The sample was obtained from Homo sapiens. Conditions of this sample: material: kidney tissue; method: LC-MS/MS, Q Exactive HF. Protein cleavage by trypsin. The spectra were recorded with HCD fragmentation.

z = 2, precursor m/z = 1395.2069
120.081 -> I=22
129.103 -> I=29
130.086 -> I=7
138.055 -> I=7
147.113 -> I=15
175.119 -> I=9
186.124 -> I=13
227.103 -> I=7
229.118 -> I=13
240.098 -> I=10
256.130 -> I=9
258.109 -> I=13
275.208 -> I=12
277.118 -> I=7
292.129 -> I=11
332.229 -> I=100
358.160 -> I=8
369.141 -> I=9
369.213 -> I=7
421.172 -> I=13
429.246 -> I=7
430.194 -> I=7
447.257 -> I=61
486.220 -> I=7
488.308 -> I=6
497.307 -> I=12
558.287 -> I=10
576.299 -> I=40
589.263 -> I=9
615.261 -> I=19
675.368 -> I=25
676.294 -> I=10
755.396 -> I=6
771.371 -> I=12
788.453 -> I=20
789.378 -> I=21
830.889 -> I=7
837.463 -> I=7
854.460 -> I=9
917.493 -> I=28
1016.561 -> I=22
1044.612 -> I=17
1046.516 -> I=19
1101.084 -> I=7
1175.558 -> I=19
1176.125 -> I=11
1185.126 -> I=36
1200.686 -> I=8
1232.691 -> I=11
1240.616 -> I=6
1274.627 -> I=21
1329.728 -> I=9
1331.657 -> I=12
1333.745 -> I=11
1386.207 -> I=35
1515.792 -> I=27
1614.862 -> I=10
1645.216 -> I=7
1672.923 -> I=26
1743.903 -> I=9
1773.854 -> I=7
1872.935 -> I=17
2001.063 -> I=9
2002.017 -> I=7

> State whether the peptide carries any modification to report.
Yes, deamidation on N23.

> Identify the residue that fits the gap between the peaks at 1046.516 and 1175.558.
Subtraction gives 129.042, which matches the residue mass of glutamate (E) (129.043).

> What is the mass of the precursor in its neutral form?
Applying (m/z − 1.00728) × 2 yields 2788.399 Da.

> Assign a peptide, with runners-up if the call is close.
SGFEPASLKEEVGEEAIVELVEN(deam)GKK (prob. 99%)

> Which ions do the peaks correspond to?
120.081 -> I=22 imm(F)
129.103 -> I=29 y1-H2O
130.086 -> I=7 y1-NH3
138.055 -> I=7 none
147.113 -> I=15 y1
175.119 -> I=9 none
186.124 -> I=13 GK internal
227.103 -> I=7 EP internal
229.118 -> I=13 EV internal
240.098 -> I=10 none
256.130 -> I=9 PAS internal
258.109 -> I=13 none
275.208 -> I=12 y2
277.118 -> I=7 FE internal
292.129 -> I=11 b3
332.229 -> I=100 y3
358.160 -> I=8 EEV internal
369.141 -> I=9 none
369.213 -> I=7 PASL internal
421.172 -> I=13 b4
429.246 -> I=7 y4-H2O
430.194 -> I=7 EN(deam)GK internal
447.257 -> I=61 y4
486.220 -> I=7 none
488.308 -> I=6 none
497.307 -> I=12 PASLK internal
558.287 -> I=10 y5-H2O
576.299 -> I=40 y5
589.263 -> I=9 b6
615.261 -> I=19 none
675.368 -> I=25 y6
676.294 -> I=10 b7
755.396 -> I=6 none
771.371 -> I=12 b8-H2O
788.453 -> I=20 y7
789.378 -> I=21 b8
830.889 -> I=7 b16(2+)
837.463 -> I=7 none
854.460 -> I=9 none
917.493 -> I=28 y8
1016.561 -> I=22 y9
1044.612 -> I=17 none
1046.516 -> I=19 b10
1101.084 -> I=7 y20(2+)
1175.558 -> I=19 b11
1176.125 -> I=11 y22-H2O(2+)
1185.126 -> I=36 y22(2+)
1200.686 -> I=8 y11
1232.691 -> I=11 none
1240.616 -> I=6 none
1274.627 -> I=21 b12
1329.728 -> I=9 y12
1331.657 -> I=12 b13
1333.745 -> I=11 none
1386.207 -> I=35 precursor-H2O(2+)
1515.792 -> I=27 y14
1614.862 -> I=10 y15
1645.216 -> I=7 none
1672.923 -> I=26 none
1743.903 -> I=9 y16
1773.854 -> I=7 b17
1872.935 -> I=17 b18
2001.063 -> I=9 none
2002.017 -> I=7 none

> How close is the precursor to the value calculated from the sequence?
By calculation the m/z is 1395.2082, which means an error of -0.9 ppm.

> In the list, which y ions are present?
y1, y2, y3, y4, y5, y6, y7, y8, y9, y11, y12, y14, y15, y16, y20 and y22.

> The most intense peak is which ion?
The ion observed at m/z 332.229 is y3. It represents the last 3 residues (GKK), charge 1+.